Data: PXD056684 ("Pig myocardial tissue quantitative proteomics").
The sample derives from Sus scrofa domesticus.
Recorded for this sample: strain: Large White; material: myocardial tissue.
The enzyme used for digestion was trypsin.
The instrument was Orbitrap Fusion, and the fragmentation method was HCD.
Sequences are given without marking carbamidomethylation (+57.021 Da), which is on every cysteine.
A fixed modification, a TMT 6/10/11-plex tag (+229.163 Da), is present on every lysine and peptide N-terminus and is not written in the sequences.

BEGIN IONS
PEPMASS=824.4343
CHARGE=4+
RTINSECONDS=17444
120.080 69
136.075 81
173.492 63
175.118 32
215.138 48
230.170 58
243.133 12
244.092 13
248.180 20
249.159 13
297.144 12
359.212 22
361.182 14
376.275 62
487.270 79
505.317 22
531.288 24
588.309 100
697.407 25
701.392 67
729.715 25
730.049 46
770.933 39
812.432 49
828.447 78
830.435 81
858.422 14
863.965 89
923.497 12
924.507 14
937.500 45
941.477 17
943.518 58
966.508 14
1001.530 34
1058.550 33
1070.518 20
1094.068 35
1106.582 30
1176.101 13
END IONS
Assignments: 175.118 is y1, 361.182 is y3, 531.288 is y5, 588.309 is y6, 701.392 is y7, 830.435 is y8, 943.518 is y9, 1106.582 is y10, 359.212 is b1, 812.432 is y8-H2O, 120.080 is imm(F), 136.075 is imm(Y), 230.170 is cleaved tag
Peptide: EIPLDKEMQDAFQNAYLELGGLGER (confidence 0.90)
Molecular formula: C140[13C]8H234N34[15N]2O46S
Monoisotopic mass: 3293.7008 Da
Cleavages seen: 9 of 24
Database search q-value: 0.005
Observed mass: 3293.708 Da
Order not fixed by the main ion series: I2-A15, G21-L22, G23-E24